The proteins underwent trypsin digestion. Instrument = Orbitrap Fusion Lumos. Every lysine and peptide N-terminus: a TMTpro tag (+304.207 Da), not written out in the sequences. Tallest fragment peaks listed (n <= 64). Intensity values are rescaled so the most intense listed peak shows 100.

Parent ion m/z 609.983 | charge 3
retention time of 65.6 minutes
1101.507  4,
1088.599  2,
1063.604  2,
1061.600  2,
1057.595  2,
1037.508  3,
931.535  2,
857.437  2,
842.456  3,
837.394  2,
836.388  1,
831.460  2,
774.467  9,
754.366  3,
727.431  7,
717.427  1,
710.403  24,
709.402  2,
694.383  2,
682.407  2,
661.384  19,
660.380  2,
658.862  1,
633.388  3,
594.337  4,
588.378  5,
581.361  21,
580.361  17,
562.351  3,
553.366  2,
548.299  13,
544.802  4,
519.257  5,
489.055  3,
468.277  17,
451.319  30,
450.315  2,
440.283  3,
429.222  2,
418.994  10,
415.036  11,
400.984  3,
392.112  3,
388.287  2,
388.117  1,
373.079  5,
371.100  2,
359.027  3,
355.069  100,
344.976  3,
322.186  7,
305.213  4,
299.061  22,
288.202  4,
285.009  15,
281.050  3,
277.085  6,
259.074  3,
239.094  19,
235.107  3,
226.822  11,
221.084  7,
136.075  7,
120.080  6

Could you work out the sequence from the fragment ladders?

Converting the precursor at m/z 609.983 (3+) to neutral mass gives 1826.927 Da.

With water plus a proton (19.018) as the starting point, the y ladder from the C-terminus reads:
y1 451.319: +432.301 = K(+304.21)
y2 580.361: +129.042 = E
y3 727.431: +147.070 = F
y4 842.456: +115.025 = D
MH+ - last y ion: 985.48 = a gap, left open

b series (read from the N-terminus; start 1.007, a proton):
b1 468.277: +467.270 = Y with the terminal +304.21
b2 581.361: +113.084 = L/I
b3 710.403: +129.042 = E
b4 857.437: +147.034 = M(+15.99)
b6 1101.507: +244.070 = a mass that would fit D + E, or M(+15.99) + P
Subtract the last b ion from the whole peptide (MH+, less water): 708.42 = a gap, left open

b 857.437 plus y 842.456 differs from the neutral mass plus two protons by 129.05 = E

The sequence assigned to this spectrum is YLEM[Oxidation]EDFEK, and its computed mass is 1826.926 Da. The ladders do not distinguish L from I.

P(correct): 99%
Explained peaks:
451.319	y1
710.403	b3
581.361	b2
468.277	b1
580.361	y2
136.075	Y immonium
727.431	y3
120.080	F immonium
1101.507	b6
305.213	intact tag
392.112	M[Oxidation]ED internal
842.456	y4
562.351	y2-18
440.283	a1
1037.508	b6-64
682.407	a3
857.437	b4
553.366	a2
Another precursor seems to contribute: GGEIIYNAEVSGLNEHK/4 at m/z 610.33, with b3 548.299, y2 588.378, b4 661.384, b5 774.467, y4 831.460, y7 1088.599